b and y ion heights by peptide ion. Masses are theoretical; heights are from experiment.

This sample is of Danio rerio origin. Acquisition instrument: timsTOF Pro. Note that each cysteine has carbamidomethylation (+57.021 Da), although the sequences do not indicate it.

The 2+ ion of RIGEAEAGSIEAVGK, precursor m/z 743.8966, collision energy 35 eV
270.192 / 24 [b2]
303.203 / 73 [y3]
374.240 / 58 [y4]
456.257 / 80 [b4]
503.282 / 50 [y5]
527.294 / 36 [b5]
616.366 / 23 [y6]
656.336 / 30 [b6]
727.373 / 30 [b7]
760.420 / 100 [y8]
784.395 / 42 [b8]
831.457 / 38 [y9]
871.427 / 57 [b9]
984.511 / 12 [b10]
1113.553 / 54 [b11]
1184.591 / 62 [b12]
1217.601 / 25 [y13]
1283.659 / 71 [b13]
1330.685 / 17 [y14]

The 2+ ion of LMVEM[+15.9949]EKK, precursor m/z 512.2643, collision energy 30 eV
245.132 / 37 [b2]
275.208 / 21 [y2]
344.200 / 14 [b3]
404.250 / 26 [y3]
551.286 / 43 [y4]
620.278 / 15 [b5]
680.328 / 100 [y5]
779.397 / 93 [y6]
877.416 / 5 [b7]
910.437 / 79 [y7]

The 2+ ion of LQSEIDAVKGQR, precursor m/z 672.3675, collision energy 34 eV
242.150 / 57 [b2]
303.178 / 17 [y2]
329.182 / 43 [b3]
360.199 / 46 [y3]
458.225 / 58 [b4]
488.294 / 79 [y4]
571.309 / 23 [b5]
587.362 / 47 [y5]
658.399 / 85 [y6]
686.336 / 18 [b6]
757.373 / 25 [b7]
773.426 / 100 [y7]
856.441 / 37 [b8]
886.510 / 46 [y8]
1015.553 / 19 [y9]
1102.585 / 43 [y10]